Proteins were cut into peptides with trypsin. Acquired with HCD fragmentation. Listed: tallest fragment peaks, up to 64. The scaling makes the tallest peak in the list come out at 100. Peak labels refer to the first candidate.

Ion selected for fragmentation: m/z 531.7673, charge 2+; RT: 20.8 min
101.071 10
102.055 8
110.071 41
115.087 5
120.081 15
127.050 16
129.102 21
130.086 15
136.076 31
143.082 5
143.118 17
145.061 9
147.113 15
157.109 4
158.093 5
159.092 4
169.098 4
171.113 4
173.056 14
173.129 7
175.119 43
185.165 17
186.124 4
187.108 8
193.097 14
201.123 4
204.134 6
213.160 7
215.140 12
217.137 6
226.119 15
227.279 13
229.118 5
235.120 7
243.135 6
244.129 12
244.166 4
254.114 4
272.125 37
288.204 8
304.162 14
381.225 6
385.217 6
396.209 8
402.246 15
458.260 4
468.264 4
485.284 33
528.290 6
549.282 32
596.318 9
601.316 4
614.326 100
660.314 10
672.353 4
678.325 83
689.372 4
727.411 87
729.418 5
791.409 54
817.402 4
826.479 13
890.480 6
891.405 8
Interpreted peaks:
* 175.119 = y1 +R
* 288.204 = y2 +I
* 402.246 = y3 +N
* 549.282 = y4 +M(ox)
* 678.325 = y5 +E
* 791.409 = y6 +L
* 396.209 = y6^2
* 890.480 = y7 +V
* 173.056 = b2 +GD
* 272.125 = b3 +V
* 157.109 = y1-18
* 158.093 = y1-17
* 385.217 = y3-17
* 485.284 = y4-64
* 614.326 = y5-64
* 660.314 = y5-18
* 727.411 = y6-64
* 826.479 = y7-64
* 254.114 = b3-18
* 145.061 = a2
* 244.129 = a3
* 102.055 = immonium E
Leading candidate: GDVLEM(ox)NIR
Chance of being right: 0.99
Calculated monoisotopic mass: 1061.5175 Da
Explained intensity: 59%
Neutral mass: 1061.520 Da
Stretches of unproven order: G1-D2